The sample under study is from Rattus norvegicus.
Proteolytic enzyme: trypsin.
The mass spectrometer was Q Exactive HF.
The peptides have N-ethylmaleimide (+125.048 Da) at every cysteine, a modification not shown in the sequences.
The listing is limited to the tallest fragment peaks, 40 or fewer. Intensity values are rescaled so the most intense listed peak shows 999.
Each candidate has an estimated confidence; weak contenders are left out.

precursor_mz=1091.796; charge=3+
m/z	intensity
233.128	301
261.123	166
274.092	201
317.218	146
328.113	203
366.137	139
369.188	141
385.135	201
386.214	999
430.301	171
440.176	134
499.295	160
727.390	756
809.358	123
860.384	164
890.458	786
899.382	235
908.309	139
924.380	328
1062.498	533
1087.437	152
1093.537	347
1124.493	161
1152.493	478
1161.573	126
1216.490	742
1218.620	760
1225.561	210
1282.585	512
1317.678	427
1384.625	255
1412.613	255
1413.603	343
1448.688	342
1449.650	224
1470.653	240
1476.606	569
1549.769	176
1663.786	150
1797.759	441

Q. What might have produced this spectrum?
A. YNM[Oxidation]RVEDYEPYPDDGMGYGDYPMLPNR - 99%

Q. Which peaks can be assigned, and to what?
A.
int(PY-CO)	233.128
int(PY)	261.123
int(PDD)	328.113
y3-NH3	369.188
int(PDDG)	385.135
y3	386.214
y4	499.295
y6	727.390
b6	809.358
b7-CH4SO	860.384
y7	890.458
y16²⁺	899.382
b7	924.380
y9	1062.498
b8	1087.437
b9-CH4SO	1152.493
b9	1216.490
y10	1225.561
y11	1282.585
b11-CH4SO	1412.613
y12	1413.603
y13	1470.653
b11	1476.606
y16	1797.759

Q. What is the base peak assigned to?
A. Peak at m/z 386.214, assigned y3: the last 3 residues (PNR), charge 1+.

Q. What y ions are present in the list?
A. y3, y4, y6, y7, y9, y10, y11, y12, y13 and y16.